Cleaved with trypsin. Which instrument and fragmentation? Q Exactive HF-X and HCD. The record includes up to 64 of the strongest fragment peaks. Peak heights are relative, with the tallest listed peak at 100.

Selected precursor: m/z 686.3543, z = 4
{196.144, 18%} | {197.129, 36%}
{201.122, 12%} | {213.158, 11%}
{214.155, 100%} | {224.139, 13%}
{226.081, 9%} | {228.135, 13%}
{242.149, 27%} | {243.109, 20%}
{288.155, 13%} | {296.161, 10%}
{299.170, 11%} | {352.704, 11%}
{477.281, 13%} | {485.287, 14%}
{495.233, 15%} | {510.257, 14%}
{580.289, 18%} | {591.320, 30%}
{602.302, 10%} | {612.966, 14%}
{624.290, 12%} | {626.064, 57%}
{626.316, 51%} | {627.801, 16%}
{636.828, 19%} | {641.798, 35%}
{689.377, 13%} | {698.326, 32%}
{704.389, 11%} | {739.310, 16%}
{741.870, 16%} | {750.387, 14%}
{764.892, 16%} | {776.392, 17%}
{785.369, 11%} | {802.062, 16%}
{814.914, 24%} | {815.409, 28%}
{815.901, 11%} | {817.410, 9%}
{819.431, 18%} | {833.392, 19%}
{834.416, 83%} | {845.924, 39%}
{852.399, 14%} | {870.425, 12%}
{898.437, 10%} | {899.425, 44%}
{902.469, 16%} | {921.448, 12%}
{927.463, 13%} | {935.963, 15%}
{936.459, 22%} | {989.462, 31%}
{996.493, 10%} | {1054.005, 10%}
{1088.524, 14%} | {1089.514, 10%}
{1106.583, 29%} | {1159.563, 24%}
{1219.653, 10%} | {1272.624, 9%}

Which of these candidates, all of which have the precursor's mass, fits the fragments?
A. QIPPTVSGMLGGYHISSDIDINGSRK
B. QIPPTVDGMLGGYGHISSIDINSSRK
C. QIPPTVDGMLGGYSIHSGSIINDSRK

Answer: B, QIPPTVDGMLGGYGHISSIDINSSRK. Matched b and y ions by option: 6 for A, 15 for B and 8 for C.

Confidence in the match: 99%
Explained peaks: 214.155 is a2 | 224.139 is b2-H2O | 228.135 is internal LGG | 242.149 is b2 | 288.155 is internal ISS | 296.161 is y5 2+ | 352.704 is y6 2+ | 477.281 is y4 | 510.257 is internal PPTVD | 591.320 is y5 | 626.064 is y24 4+ | 626.316 is y24 4+ M+1 | 704.389 is y6 | 802.062 is y23 3+ | 817.410 is y15 2+ | 819.431 is y7 | 834.416 is y24 3+ | 845.924 is y16 2+ | 902.469 is y17 2+ | 921.448 is b9-H2O | 996.493 is y19 2+ | 1054.005 is y20 2+ | 1106.583 is y10 | 1219.653 is y11